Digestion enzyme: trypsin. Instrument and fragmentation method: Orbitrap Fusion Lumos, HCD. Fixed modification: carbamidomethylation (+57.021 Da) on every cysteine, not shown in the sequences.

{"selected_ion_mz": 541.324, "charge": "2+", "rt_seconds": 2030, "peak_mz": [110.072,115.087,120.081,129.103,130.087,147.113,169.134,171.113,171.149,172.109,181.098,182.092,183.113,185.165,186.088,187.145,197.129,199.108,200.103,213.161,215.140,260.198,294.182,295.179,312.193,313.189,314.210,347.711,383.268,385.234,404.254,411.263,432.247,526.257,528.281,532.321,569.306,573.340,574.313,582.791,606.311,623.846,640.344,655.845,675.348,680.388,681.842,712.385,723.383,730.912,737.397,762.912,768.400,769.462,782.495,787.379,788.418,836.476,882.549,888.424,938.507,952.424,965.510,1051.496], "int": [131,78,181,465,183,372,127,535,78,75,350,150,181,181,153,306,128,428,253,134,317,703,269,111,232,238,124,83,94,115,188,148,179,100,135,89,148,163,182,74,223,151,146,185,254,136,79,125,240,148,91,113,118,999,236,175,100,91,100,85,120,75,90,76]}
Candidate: QAIPVVLEGR
Assignment confidence: 90%
Elemental formula: C48H84N14O14 | Theoretical neutral mass: 1080.6291 Da | Matched intensity: 19% | Bonds covered: 3 of 9 | Observed mass: 1080.633 Da | Order not fixed by the main ion series: Q1-A2, P4-V5, V6-R10
What each peak is:
- y7+, 769.462
- b2+, 200.103
- b3+, 313.189
- y5+, 573.340
- b2-H2O+, 182.092
- y7++, 385.234
- b3-H2O+, 295.179
- y8+, 882.549
- prec-H2O++, 532.321
- a2+, 172.109